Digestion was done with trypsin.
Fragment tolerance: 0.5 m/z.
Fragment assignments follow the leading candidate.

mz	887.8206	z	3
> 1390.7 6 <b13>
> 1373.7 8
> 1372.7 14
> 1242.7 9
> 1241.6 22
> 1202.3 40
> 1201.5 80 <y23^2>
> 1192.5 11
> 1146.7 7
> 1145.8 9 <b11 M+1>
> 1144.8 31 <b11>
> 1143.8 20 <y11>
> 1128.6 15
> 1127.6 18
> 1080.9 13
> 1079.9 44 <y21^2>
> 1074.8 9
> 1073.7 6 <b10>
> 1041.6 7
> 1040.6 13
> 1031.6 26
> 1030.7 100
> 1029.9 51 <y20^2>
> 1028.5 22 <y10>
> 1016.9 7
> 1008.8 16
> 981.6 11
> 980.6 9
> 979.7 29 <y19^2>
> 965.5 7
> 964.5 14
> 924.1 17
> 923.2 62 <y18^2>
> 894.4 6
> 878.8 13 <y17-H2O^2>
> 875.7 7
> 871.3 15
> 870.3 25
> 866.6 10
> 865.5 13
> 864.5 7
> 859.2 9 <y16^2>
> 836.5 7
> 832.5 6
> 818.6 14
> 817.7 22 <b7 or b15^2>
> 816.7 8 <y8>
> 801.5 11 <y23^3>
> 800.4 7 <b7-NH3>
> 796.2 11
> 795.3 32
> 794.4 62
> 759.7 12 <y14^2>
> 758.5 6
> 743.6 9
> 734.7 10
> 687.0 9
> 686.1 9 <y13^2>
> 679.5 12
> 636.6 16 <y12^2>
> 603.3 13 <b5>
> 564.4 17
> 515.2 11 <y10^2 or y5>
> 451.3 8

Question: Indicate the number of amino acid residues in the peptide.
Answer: 25 residues long.

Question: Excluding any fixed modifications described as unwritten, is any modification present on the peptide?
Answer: Negative.

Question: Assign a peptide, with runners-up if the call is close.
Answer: FINEVTLAGQAFVKDPDTTVAALLK 99%

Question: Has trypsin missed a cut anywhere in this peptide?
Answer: No cut occurred after K14, so the count is 1.

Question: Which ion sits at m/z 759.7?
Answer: That peak, m/z 759.7, is y14^2: the last 14 residues (FVKDPDTTVAALLK), charge 2+.

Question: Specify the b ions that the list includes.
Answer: b5, b10, b11 and b13.